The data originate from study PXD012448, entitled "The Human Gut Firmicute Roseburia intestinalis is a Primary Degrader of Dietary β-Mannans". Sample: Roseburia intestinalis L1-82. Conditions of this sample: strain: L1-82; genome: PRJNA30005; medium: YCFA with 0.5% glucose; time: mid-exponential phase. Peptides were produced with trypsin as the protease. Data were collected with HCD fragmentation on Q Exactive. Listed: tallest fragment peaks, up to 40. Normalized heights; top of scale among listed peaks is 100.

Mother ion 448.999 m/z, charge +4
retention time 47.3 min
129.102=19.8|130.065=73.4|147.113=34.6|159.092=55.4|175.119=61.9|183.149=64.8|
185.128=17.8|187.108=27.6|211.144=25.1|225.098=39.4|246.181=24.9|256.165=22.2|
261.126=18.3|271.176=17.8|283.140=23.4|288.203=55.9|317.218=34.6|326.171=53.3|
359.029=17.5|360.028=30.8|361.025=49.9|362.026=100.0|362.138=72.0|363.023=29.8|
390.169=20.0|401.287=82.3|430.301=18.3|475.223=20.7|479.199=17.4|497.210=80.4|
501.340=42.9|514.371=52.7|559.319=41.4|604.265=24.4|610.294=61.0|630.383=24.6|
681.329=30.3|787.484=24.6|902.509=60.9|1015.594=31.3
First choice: SHGSQLAPLDSWLILR - 0.99
Modified residues: none
Bonds covered: 11 of 15
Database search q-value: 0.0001
Source protein: Cys/Met metabolism PLP-dependent enzyme (mccB, C7GD73)
Protein's organism: Roseburia intestinalis
Fragment matches:
175.119	y1
288.203	y2
401.287	y3
514.371	y4
787.484	y6
902.509	y7
1015.594	y8
225.098	b2
497.210	b5
610.294	b6
681.329	b7
271.176	y2-NH3
479.199	b5-H2O
183.149	PL-CO internal
185.128	LA internal
211.144	PL internal
326.171	PLD internal
159.092	immonium W
Another precursor seems to contribute: DVM[Oxidation]LEIEAIAVK [z=3] - y1 147.113, y2 246.181, y3 317.218, b3 362.138, y4 430.301, b4 475.223, y5 501.340, b5 604.265, y6 630.383